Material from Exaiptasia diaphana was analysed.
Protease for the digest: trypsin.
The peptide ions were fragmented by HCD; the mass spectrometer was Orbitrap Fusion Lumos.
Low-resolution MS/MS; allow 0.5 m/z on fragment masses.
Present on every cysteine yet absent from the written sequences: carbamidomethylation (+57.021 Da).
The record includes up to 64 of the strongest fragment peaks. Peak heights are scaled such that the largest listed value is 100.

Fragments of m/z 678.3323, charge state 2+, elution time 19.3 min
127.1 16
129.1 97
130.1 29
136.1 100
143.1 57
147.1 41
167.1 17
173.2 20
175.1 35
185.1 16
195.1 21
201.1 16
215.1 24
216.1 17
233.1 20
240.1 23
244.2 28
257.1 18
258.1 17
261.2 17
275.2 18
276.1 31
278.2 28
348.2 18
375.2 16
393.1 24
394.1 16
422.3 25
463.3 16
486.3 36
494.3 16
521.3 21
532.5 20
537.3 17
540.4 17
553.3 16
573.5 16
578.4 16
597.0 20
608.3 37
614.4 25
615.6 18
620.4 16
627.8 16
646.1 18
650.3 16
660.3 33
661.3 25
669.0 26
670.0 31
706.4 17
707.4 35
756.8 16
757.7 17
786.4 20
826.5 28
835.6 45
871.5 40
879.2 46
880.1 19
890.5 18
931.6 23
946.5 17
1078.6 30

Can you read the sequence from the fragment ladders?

Precursor: m/z 678.3323; charge: 2+; neutral mass: 1354.650 Da.

The y ladder begins at 19.018 (water plus a proton) and is read from the C-terminus:
y1 147.1: +128.1 = K/Q
y2 275.2: +128.1 = K/Q
y3 422.3: +147.1 = F
y4 537.3: +115.0 = D
y5 608.3: +71.0 = A
y6 707.4: +99.1 = V
y7 835.6: +128.2 = K/Q
y9 1078.6: +243.0 = a gap that fits D + K/Q, or E + N, or G + W, or R + S (order open)
From the final y ion to the full peptide (MH+): 277.1 = a gap that fits N + Y (order open)

b ladder, starting at 1.007 for a proton, read from the N-terminus:
b2 278.2: +277.2 = a gap that fits N + Y (order open)
b3 393.1: +114.9 = D
b4 521.3: +128.2 = K/Q

So far the sequence reads [277.2]D(K/Q)(K/Q)VADF(K/Q)(K/Q), with masses in place of the unread parts.

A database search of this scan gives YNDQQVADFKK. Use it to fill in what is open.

The gap of 277.2 is YN, calculated 277.106.
The whole peptide comes to 1354.652 Da, against 1354.650 measured.

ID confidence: confident
Peaks accounted for:
y1-H2O: 129.1
y1: 147.1
y2-H2O: 257.1
b2-NH3: 261.2
y2: 275.2
b2: 278.2
b3-H2O: 375.2
b3: 393.1
y3: 422.3
b4: 521.3
y4: 537.3
y5: 608.3
y6: 707.4
y7: 835.6
y8-NH3: 946.5
y9: 1078.6